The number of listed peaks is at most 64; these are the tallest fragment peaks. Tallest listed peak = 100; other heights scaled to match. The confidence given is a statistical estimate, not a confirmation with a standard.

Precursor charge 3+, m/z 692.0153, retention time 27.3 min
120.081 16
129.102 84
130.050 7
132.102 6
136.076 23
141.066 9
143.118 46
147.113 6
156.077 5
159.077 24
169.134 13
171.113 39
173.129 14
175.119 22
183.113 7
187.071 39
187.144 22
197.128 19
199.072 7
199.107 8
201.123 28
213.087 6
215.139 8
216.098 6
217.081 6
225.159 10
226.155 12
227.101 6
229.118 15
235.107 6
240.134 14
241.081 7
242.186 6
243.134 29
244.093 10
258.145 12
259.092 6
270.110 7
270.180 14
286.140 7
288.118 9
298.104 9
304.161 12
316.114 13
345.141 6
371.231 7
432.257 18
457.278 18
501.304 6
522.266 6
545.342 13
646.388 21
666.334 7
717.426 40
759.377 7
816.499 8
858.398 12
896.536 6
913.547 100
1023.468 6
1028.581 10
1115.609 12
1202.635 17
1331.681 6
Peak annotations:
| m/z | ion |
|---|---|
| 141.07 | internal-TG-H2O |
| 143.12 | a_2 |
| 159.08 | internal-TG |
| 169.13 | internal-PV-CO |
| 171.11 | b_2 |
| 173.13 | internal-VT-CO |
| 175.12 | y_1 |
| 183.11 | internal-VT-H2O |
| 187.07 | internal-GE |
| 187.14 | internal-TI-CO |
| 197.13 | internal-PV |
| 199.07 | internal-ES-H2O |
| 201.12 | internal-VT |
| 213.09 | internal-DP |
| 215.14 | internal-TI |
| 217.08 | internal-ES |
| 240.13 | internal-KE-H2O |
| 241.08 | internal-EE-H2O |
| 242.19 | a_3 |
| 244.09 | internal-GEG |
| 258.15 | internal-KE |
| 259.09 | internal-EE |
| 270.11 | internal-TGE-H2O |
| 270.18 | b_3 |
| 288.12 | internal-TGE |
| 298.10 | internal-EGE-H2O |
| 304.16 | y_2 |
| 316.11 | internal-EGE |
| 345.14 | internal-TGEG |
| 371.23 | b_4 |
| 432.26 | y_3 |
| 457.28 | y_8++ |
| 545.34 | y_4 |
| 646.39 | y_5 |
| 717.43 | y_6 |
| 759.38 | y_14++ |
| 816.50 | y_7 |
| 913.55 | y_8 |
| 1028.58 | y_9 |
| 1115.61 | y_10 |
| 1202.64 | y_11 |
| 1331.68 | y_12 |
Best candidate: GLVTGEGEESSDPVATIKER 0.99
Formula: C86H144N24O35; Backbone bonds with an ion: 16 of 19; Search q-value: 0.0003; From protein: 2,3-bisphosphoglycerate-independent phosphoglycerate mutase (AA0117_g1032, A0A177DXX0); Position in protein: 214-233; Residues the ladder does not order: G1-L2, G5-E6, G7-E8

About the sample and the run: The proteins had been digested by trypsin. These spectra were measured on Q Exactive.